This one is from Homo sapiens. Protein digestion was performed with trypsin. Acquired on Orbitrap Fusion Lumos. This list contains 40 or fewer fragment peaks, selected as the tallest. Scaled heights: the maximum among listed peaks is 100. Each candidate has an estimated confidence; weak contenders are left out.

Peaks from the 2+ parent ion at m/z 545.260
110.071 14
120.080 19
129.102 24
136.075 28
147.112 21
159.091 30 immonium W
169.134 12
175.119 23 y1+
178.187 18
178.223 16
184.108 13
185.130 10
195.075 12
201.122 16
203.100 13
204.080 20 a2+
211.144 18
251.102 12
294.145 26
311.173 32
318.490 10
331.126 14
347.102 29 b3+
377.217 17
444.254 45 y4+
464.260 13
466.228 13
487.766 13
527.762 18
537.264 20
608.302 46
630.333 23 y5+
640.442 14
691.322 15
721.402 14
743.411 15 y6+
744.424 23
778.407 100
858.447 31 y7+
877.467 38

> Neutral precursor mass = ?
The calculation (m/z − 1.00728) × 2 returns 1088.505 Da.

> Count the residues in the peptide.
The peptide is 9 residues long.

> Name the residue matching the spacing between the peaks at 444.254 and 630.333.
It works out to 186.079, which fits tryptophan (W) (residue mass 186.079).

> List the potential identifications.
C(cam)ADLWPATR - very high
Probable co-eluting peptide: NPVGIAAGFDK/2 at m/z 544.79, with 147.112 is y1+ | 311.173 is b3+ | 466.228 is y4+ | 537.264 is y5+ | 608.302 is y6+ | 778.407 is y8+